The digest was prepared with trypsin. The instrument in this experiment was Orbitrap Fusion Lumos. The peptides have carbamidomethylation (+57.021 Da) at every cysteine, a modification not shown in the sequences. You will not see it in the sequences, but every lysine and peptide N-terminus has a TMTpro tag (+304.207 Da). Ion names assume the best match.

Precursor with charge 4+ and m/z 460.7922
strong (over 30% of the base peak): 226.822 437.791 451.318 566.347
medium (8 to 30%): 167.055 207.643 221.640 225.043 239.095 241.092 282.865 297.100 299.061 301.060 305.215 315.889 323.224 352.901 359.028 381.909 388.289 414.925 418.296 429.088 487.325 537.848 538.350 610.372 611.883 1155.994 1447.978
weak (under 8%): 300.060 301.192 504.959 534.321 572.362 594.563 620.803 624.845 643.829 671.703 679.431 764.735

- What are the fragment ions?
  451.318 -> y1, 566.347 -> y2, 679.431 -> y3, 221.640 -> b1++, 437.791 -> b2++, 487.325 -> b3++, 537.848 -> b4++, 572.362 -> b5-H2O++, 305.215 -> whole tag, 538.350 -> b4++ isotope

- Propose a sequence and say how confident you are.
  HKVTSIDK (99%)

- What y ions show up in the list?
  y1, y2 and y3.